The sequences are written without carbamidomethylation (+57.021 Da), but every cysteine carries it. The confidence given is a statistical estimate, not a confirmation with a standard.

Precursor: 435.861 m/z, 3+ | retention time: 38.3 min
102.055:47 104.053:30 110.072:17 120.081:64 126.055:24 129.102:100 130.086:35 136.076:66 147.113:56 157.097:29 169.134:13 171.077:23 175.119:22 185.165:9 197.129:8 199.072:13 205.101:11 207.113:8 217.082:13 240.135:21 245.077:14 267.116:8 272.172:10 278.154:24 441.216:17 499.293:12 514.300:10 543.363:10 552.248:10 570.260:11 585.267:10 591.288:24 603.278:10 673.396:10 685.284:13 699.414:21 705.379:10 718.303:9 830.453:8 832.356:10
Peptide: ESEKFDEYMK, confident, 99%
Chemical formula: C57H84N12O21S; Calculated mass: 1304.5595 Da; Cleavages seen: 7 of 9; Precursor neutral mass: 1304.561 Da; Stretches of unproven order: E1-S2, E3-K4
Assignments: 147.113 = y1+, 278.154 = y2+, 441.216 = y3+, 570.260 = y4+, 685.284 = y5+, 832.356 = y6+, 217.082 = b2+, 129.102 = y1-H2O+, 130.086 = y1-NH3+, 552.248 = y4-H2O+, 199.072 = b2-H2O+, 603.278 = b5-H2O+, 718.303 = b6-H2O+, 102.055 = a1+, 245.077 = internal DE, 104.053 = imm(M), 120.081 = imm(F), 136.076 = imm(Y)

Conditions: Source species: Dicentrarchus labrax. Recorded for this sample: material: liver; time: 85 days of feeding. Protease used: trypsin. MS used: Q Exactive.